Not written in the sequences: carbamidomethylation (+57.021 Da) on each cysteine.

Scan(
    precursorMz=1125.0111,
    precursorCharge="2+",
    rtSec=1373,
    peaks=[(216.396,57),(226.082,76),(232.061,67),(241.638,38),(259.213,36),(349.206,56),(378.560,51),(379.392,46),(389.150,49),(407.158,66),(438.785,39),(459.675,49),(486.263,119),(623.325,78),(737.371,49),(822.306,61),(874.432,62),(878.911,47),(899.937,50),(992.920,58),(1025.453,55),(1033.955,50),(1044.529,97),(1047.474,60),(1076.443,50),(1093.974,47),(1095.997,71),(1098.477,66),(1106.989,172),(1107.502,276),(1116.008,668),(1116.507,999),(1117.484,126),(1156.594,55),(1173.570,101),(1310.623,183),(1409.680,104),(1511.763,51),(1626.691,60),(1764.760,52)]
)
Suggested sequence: (+42.01)-NSYSCSVVHEGLHNHHTTK
Confidence in the match: 0.90
PTMs: acetylation on the N-terminus
Precursor error: -0.1 ppm
Matched intensity: 65%
Neutral mass: 2248.008 Da
Stretches of unproven order: N1-Y3, S4-V7, G11-L12, T17-K19
Assigned peaks: 226.082 b(2)-H2O+; 349.206 y(3)+; 389.150 b(3)-H2O+; 407.158 b(3)+; 486.263 y(4)+; 623.325 y(5)+; 737.371 y(6)+; 822.306 b(7)-H2O+; 874.432 y(7)+; 992.920 b(17)-NH3++; 1044.529 y(9)+; 1076.443 b(9)+; 1116.008 precursor-H2O++; 1116.507 precursor-NH3++; 1173.570 y(10)+; 1310.623 y(11)+; 1409.680 y(12)+; 1626.691 b(14)+

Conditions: Species of origin: Mus musculus. Digestion was done with trypsin. The mass spectrometer used was Q Exactive HF, with HCD as the fragmentation method.